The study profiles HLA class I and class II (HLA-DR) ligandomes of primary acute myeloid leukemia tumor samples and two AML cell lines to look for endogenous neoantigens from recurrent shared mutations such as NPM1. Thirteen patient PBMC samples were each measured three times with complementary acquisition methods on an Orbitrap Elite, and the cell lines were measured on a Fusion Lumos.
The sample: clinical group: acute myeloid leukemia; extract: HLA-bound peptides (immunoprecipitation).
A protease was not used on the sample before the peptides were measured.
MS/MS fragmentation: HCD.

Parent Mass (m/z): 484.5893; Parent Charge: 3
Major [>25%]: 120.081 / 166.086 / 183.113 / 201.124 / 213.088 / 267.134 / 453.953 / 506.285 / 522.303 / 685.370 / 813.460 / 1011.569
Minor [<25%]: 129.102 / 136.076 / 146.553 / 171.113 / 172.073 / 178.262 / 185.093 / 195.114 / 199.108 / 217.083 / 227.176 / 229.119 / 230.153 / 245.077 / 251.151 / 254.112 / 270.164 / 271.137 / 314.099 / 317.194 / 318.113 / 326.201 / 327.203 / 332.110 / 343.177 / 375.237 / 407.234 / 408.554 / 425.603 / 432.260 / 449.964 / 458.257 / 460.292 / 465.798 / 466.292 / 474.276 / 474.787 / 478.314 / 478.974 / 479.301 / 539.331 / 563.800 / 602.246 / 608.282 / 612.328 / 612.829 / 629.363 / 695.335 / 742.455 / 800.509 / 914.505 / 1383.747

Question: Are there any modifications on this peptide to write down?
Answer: Negative.

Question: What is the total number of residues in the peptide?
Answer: The peptide is 12 residues long.

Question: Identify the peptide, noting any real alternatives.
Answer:
  EVPDPTKYFVTR | very high

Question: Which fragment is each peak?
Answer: [(375.237, "y3"), (522.303, "y4"), (685.370, "y5"), (813.460, "y6"), (407.234, "y6++"), (914.505, "y7"), (1011.569, "y8"), (506.285, "y8++"), (563.800, "y9++"), (612.328, "y10++"), (408.554, "y10+++"), (229.119, "b2"), (201.124, "a2"), (327.203, "internal PTK"), (120.081, "Imm-F"), (136.076, "Imm-Y"), (612.829, "y10++ isotope")]